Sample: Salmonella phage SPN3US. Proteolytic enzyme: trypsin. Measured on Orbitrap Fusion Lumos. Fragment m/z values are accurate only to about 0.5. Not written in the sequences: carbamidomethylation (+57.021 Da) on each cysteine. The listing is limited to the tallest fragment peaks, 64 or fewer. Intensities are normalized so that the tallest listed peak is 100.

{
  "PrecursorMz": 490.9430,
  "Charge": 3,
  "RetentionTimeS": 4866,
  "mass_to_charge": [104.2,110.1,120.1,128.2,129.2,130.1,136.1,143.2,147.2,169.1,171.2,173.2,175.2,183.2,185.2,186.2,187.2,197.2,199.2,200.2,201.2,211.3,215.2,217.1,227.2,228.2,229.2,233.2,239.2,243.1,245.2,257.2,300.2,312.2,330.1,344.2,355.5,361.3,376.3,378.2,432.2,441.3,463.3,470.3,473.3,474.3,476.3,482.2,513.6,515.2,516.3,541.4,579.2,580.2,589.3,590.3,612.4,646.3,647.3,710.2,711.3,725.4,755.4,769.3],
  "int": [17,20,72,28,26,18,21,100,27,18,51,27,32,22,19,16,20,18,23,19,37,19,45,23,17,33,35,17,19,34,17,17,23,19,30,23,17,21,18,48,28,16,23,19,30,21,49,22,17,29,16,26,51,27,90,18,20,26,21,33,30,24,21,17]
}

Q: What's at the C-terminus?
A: Lysine (K).

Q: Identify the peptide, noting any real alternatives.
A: INLEANNLLDTIK
Confidence: almost certain, 99%

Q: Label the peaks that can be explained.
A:
  589.3 y5
  476.3 y4
  228.2 b2
  147.2 y1
  541.4 b5
  361.3 y3
  470.3 b4
  590.3 y5 13C
  769.3 b7